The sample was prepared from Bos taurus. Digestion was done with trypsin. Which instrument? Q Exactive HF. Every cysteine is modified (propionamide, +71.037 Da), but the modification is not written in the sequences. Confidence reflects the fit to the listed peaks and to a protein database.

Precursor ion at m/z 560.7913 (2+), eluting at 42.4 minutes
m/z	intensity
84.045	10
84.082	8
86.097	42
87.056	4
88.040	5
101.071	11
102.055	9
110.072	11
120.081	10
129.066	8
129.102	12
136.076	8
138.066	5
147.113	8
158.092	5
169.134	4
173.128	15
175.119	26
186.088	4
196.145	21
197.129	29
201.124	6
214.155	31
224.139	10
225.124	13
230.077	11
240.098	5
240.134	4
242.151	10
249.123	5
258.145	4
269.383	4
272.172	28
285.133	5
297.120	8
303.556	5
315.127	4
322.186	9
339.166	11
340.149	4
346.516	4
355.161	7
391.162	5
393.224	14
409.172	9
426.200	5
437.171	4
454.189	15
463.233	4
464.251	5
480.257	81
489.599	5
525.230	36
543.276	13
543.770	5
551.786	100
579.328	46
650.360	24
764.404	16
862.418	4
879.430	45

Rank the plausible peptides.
{"QLDNAVSAFR": "99%"}

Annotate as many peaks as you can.
84.045 is imm Q-17, 86.097 is imm L/I, 87.056 is imm N, 88.040 is imm D, 101.071 is a(1), 120.081 is imm F, 158.092 is y(1)-17, 175.119 is y(1), 186.088 is internal NA, 214.155 is a(2), 224.139 is b(2)-18, 225.124 is b(2)-17, 230.077 is internal DN, 240.134 is internal AVS-18, 242.151 is b(2), 258.145 is internal AVS, 322.186 is y(2), 339.166 is b(3)-18, 340.149 is b(3)-17, 393.224 is y(3), 454.189 is b(4)-17, 463.233 is y(4)-17, 480.257 is y(4), 525.230 is b(5)-17, 551.786 is precursor-18(2+), 579.328 is y(5), 650.360 is y(6), 764.404 is y(7), 879.430 is y(8)